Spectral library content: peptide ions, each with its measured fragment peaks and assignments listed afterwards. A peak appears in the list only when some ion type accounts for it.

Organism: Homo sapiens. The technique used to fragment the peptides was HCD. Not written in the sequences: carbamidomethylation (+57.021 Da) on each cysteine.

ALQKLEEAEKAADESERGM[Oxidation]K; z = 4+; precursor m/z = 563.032
129.102|100 = y1-18
130.086|8 = y1-17
147.113|12 = y1
157.134|88 = a2
185.129|21 = b2
215.139|9 = internal LE-28
242.150|8 = internal LQ
243.134|10 = internal LE
313.188|10 = b3
417.692|8 = y7-18(2+)
426.698|13 = y7(2+)
479.895|8 = y13(3+)
484.213|8 = y8(2+)
487.730|9 = y9-64(2+)
519.730|13 = y9(2+)
523.248|19 = y10-64(2+)
547.033|13 = prec-64(4+)
555.248|25 = y10(2+)
558.778|9 = prec-17(4+)
587.295|15 = y11-64(2+)
603.616|8 = y16(3+)
619.295|22 = y11(2+)
646.316|16 = y17(3+)
659.347|8 = y6-64
683.408|7 = b6
683.818|8 = y12(2+)
687.336|8 = y13-64(2+)
699.364|10 = b13(2+)
719.336|11 = y13(2+)
723.345|11 = y6
751.855|9 = y14-64(2+)
774.850|9 = y14-18(2+)
783.856|9 = y14(2+)
816.379|14 = y15-64(2+)
839.377|7 = y15-18(2+)
848.377|8 = y15(2+)
848.880|12 = y15(2+) iso1
852.387|11 = y7
872.924|13 = y16-64(2+)
903.416|11 = y8-64
904.921|21 = y16(2+)
967.415|12 = y8
974.455|13 = y9-64
1038.449|16 = y9
1045.493|12 = y10-64
1109.486|13 = y10
Estimated confidence: 0.99